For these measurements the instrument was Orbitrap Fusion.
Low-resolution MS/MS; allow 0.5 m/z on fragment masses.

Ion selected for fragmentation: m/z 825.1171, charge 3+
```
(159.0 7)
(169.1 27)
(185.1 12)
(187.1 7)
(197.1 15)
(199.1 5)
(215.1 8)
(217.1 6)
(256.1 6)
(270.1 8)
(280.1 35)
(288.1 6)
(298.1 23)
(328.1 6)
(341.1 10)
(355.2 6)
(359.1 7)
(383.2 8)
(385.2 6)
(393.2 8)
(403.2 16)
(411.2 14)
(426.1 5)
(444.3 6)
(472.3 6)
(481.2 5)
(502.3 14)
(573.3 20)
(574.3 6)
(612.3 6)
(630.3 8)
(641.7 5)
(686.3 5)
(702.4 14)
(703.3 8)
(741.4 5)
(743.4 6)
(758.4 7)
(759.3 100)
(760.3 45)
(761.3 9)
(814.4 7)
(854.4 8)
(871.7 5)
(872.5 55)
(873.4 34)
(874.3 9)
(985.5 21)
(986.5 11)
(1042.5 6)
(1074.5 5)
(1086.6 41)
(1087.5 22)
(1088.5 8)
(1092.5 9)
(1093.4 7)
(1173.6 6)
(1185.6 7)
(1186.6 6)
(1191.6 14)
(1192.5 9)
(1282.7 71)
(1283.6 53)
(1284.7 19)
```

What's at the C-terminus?
Arginine, R.

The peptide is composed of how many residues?
It has 23 residues.

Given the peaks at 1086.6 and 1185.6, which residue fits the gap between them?
With a residue mass of 99.1, valine (V) matches the gap of 99.0.

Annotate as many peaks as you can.
759.3 y7, 1282.7 y12, 872.5 y8 or b8, 1283.6 y12 13C, 760.3 y7 13C, 1086.6 y10, 280.1 b5²⁺, 1087.5 y10 13C, 985.5 y9, 573.3 y5, 403.2 y3, 1191.6 b11, 502.3 y4, 702.4 y6, 185.1 y1, 341.1 b3-H2O, 1092.5 b10, 1192.5 b11 13C, 703.3 y6 13C, 630.3 b6, 270.1 b2-H2O, 1185.6 y11, 1093.4 b10 13C, 359.1 b3, 256.1 y2, 1186.6 y11 13C, 444.3 a4, 385.2 y3-H2O, 1173.6 b11-H2O, 743.4 b7, 612.3 b6-H2O, 472.3 b4, 574.3 y5 13C, 288.1 b2, 1074.5 b10-H2O, 741.4 y7-H2O

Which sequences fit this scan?
  WTAISALEYGVPVTLIGEAVFAR[Label:13C(6)15N(4)] [99%]

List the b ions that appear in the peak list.
b2, b3, b4, b5, b6, b7, b10 and b11.

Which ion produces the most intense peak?
m/z 759.3 is labelled y7, which refers to the last 7 residues (GEAVFAR), charge 1+.